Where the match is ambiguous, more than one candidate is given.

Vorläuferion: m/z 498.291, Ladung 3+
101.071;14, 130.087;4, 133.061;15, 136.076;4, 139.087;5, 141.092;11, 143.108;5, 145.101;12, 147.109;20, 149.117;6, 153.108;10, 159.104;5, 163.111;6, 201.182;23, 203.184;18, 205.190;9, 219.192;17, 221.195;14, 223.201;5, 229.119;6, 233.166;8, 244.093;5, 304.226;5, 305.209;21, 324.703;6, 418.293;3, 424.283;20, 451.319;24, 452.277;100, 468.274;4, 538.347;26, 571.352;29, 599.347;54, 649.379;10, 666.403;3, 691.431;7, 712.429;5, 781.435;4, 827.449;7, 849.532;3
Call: (+304.21)-FFIDQSK(+304.21)
Estimated probability: 0.99
Modifications: an iTRAQ 8-plex tag on the N-terminus and an iTRAQ 8-plex tag on K7; Molecular formula: C56[13C]14H109N15[15N]2O18; Calculated mass: 1491.8547 Da; Protein: Heat shock protein 75 kDa, mitochondrial (TRAP1, A0A452FD38); Location: 424-430; Species: Capra hircus; Neutral mass: 1491.851 Da
Explained peaks:
101.071,imm(Q)
229.119,int ID
244.093,int DQ
305.209,whole tag
324.703,y3-H2O++
424.283,a1
451.319,y1
452.277,b1
538.347,y2
571.352,a2
599.347,b2
649.379,y3-NH3
666.403,y3
712.429,b3
781.435,y4
827.449,b4

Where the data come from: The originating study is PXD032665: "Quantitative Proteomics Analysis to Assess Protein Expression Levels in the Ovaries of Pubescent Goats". Biological source: Capra hircus. Enzymatic digestion was performed using trypsin. The mass spectrometer was Q Exactive HF.